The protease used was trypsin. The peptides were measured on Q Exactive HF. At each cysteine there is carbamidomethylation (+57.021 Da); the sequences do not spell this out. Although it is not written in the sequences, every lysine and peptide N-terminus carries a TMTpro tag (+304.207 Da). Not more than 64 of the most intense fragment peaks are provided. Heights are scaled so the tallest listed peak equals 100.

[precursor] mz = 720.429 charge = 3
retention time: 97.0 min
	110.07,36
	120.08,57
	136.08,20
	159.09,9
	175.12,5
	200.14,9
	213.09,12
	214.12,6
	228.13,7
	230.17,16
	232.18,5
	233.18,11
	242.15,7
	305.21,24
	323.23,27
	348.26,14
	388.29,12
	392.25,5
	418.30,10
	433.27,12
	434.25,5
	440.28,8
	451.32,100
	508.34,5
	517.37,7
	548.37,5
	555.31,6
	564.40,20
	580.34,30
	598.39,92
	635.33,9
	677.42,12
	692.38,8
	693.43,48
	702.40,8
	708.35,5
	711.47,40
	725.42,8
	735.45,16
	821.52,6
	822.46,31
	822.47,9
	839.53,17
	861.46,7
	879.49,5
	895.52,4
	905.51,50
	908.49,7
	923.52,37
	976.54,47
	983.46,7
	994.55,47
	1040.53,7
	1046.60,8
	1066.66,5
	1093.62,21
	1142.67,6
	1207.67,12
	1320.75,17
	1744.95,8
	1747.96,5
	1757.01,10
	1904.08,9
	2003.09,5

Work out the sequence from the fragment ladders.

With a charge of 3+, the precursor at m/z 720.429 amounts to 2158.265 Da as a neutral molecule.

The y-ion series, read from the C-terminus, with a start of 19.018 (water plus a proton):
y1 451.32: +432.30 = K(+304.21)
y2 598.39: +147.07 = F
y3 711.47: +113.08 = L/I
y4 839.53: +128.06 = Q
y6 1066.66: +227.13 = a gap that may be A + R, or L/I + N, or Q + V (this step gives no order)
Final y -> MH+: 1092.61 = residues not identified by this step

b ions read from the N-terminal end; the starting point is a proton (1.007):
b1 433.27: +432.26 = Q with the terminal +304.21
b2 580.34: +147.07 = F
b3 693.43: +113.09 = L/I
b4 822.47: +129.04 = E
b5 923.52: +101.05 = T
b6 994.55: +71.03 = A
b7 1093.62: +99.07 = V
b8 1207.67: +114.05 = N
b9 1320.75: +113.08 = L/I

Spectrum assigned to QFLETAVNLQLFK (calc. 2158.265 Da). The mass differences alone cannot distinguish L from I.

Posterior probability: 0.99
Fragment matches: 120.08: immonium F, 200.14: int(NL-CO), 214.12: int(VN), 228.13: int(NL), 242.15: int(LQ), 305.21: intact tag, 433.27: b1, 451.32: y1, 580.34: b2, 598.39: y2, 693.43: b3, 711.47: y3, 725.42: y10-NH3^2, 821.52: y4-H2O, 822.47: b4, 839.53: y4, 895.52: a5, 905.51: b5-H2O, 923.52: b5, 976.54: b6-H2O, 994.55: b6, 1066.66: y6, 1093.62: b7, 1207.67: b8, 1320.75: b9